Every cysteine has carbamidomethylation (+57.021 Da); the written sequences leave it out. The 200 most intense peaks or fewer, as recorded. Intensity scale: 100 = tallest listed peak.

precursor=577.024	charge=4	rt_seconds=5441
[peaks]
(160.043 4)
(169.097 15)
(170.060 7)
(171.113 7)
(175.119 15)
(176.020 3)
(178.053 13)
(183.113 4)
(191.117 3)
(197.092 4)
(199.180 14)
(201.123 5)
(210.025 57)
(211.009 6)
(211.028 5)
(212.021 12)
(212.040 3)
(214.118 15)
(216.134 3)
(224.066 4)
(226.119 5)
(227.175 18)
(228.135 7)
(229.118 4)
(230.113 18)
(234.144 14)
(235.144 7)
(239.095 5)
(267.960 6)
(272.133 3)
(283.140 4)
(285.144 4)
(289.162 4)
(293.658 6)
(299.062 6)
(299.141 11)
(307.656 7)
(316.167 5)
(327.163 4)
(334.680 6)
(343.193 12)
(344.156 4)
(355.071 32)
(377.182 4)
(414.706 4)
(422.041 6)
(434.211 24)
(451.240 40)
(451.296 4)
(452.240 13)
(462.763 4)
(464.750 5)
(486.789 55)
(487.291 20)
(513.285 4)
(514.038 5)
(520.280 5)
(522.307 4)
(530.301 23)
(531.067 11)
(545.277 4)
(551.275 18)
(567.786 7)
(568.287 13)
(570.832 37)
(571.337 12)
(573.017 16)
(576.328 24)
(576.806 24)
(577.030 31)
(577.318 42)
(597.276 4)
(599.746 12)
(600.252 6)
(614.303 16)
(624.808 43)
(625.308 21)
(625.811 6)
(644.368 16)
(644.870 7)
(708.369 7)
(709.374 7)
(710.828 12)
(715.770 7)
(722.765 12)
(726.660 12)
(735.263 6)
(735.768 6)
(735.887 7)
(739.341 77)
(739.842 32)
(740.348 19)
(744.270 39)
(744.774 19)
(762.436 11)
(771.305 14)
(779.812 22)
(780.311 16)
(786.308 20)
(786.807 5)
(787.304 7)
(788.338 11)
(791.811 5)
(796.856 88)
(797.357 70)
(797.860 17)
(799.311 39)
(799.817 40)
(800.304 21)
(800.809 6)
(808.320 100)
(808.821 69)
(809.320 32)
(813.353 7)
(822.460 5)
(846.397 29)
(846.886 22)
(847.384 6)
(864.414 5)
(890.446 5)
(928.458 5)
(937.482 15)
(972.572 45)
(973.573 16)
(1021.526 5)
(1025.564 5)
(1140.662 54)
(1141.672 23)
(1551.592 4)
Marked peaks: y1 = 175.119, b2-NH3 = 183.113, y2-NH3 = 272.133, y2 = 289.162, b5-NH3++ = 299.141, b5++ = 307.656, b7++ = 414.706, b4-NH3 = 434.211, b4 = 451.240, b4 13C = 452.240, y4-NH3 = 513.285, y4 = 530.301, y9++ = 551.275, b5-NH3 = 597.276, b5 = 614.303, y10++ = 624.808, y10++ 13C = 625.308, y10++ 13C2 = 625.811, y12++ = 710.828, y13++ = 739.341, y13++ 13C = 739.842, y13++ 13C2 = 740.348, y14-NH3++ = 788.338, y14++ = 796.856, y14++ 13C = 797.357, y14++ 13C2 = 797.860, y15++ = 846.397
Leading candidate: KANHYVN[Deamidated]GGDFGNREDQINR
Est. probability: 0.99
Theoretical neutral mass: 2304.0632 Da
Explained intensity: 29%
Backbone bonds with an ion: 10 of 19
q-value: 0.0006
From protein: Large ribosomal subunit protein uL30 (RpL7, P32100)
Location: 227-246
Protein's organism: Drosophila melanogaster
Precursor neutral mass: 2304.067 Da
Residues whose order the peaks leave open: K1-H4, G9-D10, G12-D16, Q17-I18

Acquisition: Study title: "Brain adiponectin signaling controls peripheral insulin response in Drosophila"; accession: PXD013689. The sample analysed here came from Drosophila melanogaster. Sample conditions: material: whole larvae lysate; extract: anti-Myc immunoprecipitation. Digestion of the proteins employed trypsin. For these measurements the instrument was Q Exactive.